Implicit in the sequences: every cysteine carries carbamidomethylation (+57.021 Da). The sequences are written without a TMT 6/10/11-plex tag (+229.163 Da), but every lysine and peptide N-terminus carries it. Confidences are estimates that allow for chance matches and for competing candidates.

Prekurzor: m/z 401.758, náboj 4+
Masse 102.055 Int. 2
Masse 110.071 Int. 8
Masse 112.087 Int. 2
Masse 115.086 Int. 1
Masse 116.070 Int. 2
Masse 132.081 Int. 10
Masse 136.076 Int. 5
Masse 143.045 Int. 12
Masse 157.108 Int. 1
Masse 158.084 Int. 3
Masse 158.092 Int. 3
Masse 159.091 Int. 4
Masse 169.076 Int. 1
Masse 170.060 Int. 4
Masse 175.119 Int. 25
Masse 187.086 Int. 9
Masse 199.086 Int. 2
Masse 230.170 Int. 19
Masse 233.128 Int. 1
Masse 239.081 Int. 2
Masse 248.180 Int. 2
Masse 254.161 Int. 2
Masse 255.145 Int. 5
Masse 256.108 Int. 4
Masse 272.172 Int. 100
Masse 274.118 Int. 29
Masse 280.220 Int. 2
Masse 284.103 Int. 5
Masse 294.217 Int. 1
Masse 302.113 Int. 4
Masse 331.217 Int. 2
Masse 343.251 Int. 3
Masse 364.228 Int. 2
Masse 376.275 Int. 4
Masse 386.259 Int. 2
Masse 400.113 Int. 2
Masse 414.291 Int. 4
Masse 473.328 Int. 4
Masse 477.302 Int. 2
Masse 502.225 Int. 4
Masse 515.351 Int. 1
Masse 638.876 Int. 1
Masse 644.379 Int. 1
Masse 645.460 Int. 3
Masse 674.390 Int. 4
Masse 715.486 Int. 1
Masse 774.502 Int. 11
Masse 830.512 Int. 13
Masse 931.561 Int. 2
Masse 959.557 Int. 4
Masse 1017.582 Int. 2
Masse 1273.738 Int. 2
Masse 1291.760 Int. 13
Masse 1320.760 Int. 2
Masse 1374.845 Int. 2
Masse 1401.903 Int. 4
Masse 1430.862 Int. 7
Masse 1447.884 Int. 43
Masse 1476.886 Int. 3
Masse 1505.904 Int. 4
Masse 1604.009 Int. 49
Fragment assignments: 175.119 (y1+ +R); 645.460 (y3+ +LK); 774.502 (y4+ +E); 1017.582 (y6+ +QD); 294.217 (b1++ +K); 715.486 (b2+ +Q); 830.512 (b3+ +D); 959.557 (b4+ +E); 477.302 (b6+++ +LK); 157.108 (y1-H2O+); 158.092 (y1-NH3+); 515.351 (y2-NH3+); 931.561 (a4+); 1604.009 (prec+); 102.055 (immonium E); 112.087 (immonium R-NH3); 230.170 (tag ion)
Rank 1: KQDELKR
Match confidence: 0.90
Modified residues: only the fixed ones | Formula: C62[13C]12H129N16[15N]3O19 | Explained intensity: 31% | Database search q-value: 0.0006 | Precursor neutral mass: 1603.003 Da | Order taken from the database: L5-K6

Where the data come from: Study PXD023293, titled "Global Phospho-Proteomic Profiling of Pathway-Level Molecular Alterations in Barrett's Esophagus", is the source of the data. The material is from Homo sapiens. Sample details: material: esophageal biopsy; multiplexed: Barrett's esophagus, paired adjacent normal and non-Barrett's control biopsies. The protein sample was treated with trypsin for digestion. For these measurements the instrument was Q Exactive HF-X. Charge deconvolution was applied to those fragments whose charge was readable.